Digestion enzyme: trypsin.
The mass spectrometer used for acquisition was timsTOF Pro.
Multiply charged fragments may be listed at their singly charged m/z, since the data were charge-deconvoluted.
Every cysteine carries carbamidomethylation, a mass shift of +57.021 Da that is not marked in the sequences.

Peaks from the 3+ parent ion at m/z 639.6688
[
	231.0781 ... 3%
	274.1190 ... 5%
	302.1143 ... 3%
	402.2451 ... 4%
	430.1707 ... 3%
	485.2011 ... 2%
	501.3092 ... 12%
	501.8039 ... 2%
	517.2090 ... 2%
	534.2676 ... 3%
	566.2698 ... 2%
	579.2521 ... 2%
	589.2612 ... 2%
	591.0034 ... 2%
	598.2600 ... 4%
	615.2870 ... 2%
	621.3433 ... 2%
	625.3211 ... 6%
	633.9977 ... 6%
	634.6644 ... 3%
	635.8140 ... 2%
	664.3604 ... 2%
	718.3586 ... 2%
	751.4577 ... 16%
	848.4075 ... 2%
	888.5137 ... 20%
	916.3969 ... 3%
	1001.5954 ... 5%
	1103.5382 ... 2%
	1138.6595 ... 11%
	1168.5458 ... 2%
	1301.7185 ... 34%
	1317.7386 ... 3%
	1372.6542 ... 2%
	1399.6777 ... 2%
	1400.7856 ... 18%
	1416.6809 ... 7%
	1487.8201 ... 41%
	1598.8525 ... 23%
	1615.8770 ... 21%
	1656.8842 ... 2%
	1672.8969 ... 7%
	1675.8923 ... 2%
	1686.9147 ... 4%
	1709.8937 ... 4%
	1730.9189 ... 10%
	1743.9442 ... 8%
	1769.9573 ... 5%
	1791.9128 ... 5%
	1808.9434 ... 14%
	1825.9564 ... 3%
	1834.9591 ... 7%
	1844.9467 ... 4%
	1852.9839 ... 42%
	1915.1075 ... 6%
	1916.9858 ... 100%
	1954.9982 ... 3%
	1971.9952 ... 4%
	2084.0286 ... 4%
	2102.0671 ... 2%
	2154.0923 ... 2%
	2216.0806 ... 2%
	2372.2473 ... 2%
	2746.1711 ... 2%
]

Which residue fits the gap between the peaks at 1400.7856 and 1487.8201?
It works out to 87.0345, which fits serine (S) (residue mass 87.0320).

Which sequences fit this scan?
FPGQSVYHIKWIQWK (90%)

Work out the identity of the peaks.
| m/z | ion |
|---|---|
| 633.9977 | p-NH3^3+ |
| 888.5137 | y6 |
| 1001.5954 | y7 |
| 1138.6595 | y8 |
| 1301.7185 | y9 |
| 1400.7856 | y10 |
| 1487.8201 | y11 |
| 1598.8525 | y12-NH3 |
| 1615.8770 | y12 |
| 1672.8969 | y13 |
| 1769.9573 | y14 |

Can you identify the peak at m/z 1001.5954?
m/z 1001.5954 is due to y7, that is, the last 7 residues (IKWIQWK), charge 1+.

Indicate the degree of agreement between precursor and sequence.
A theoretical m/z of 639.6772 puts the error at -13.1 ppm.

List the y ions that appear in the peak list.
y6, y7, y8, y9, y10, y11, y12, y13 and y14.

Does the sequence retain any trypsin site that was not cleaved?
1 (after K10).